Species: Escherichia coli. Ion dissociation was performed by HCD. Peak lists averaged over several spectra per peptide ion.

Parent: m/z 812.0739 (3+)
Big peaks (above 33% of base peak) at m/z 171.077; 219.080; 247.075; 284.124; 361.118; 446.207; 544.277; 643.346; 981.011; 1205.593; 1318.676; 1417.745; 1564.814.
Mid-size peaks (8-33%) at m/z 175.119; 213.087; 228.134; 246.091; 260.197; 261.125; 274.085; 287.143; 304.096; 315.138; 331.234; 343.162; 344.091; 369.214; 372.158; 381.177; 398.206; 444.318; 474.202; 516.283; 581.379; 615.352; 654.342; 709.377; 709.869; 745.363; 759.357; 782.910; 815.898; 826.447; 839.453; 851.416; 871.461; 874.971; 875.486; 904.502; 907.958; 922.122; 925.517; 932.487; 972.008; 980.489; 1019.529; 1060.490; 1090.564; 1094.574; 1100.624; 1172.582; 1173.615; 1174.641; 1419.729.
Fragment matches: PD internal = 213.09; a2 = 219.08; GGL internal = 228.13; MGG internal = 246.09; b2 = 247.08; y2 = 260.20; PDA internal = 284.12; b3 = 304.10; y3 = 331.23; b4 = 361.12; y4 = 444.32; a5 = 446.21; b5 = 474.20; PDALF internal = 544.28; y5 = 581.38; PDALFV internal = 643.35; y12(2+) = 709.38; y12(2+) 13C = 709.87; y13(2+) = 782.91; y14(2+) = 839.45; y15(2+) = 874.97; y15(2+) 13C = 875.49; y7 = 904.50; y16(2+) = 932.49; y17-H2O(2+) = 972.01; y17(2+) = 981.01; y8 = 1019.53; y9 = 1090.56; y20(2+) = 1094.57; y10 = 1205.59; y11 = 1318.68; y12 = 1417.75; y13 = 1564.81
Top hit: DMGGLPDALFVIDADH(cam)EHIAIK
Confidence: more likely than not
Next best: DMGGLPDALFVIDADHE(cam)HIAIK [less likely]; DMGGLPDALFVIDADHEH(cam)IAIK [less likely]
Localization is not certain.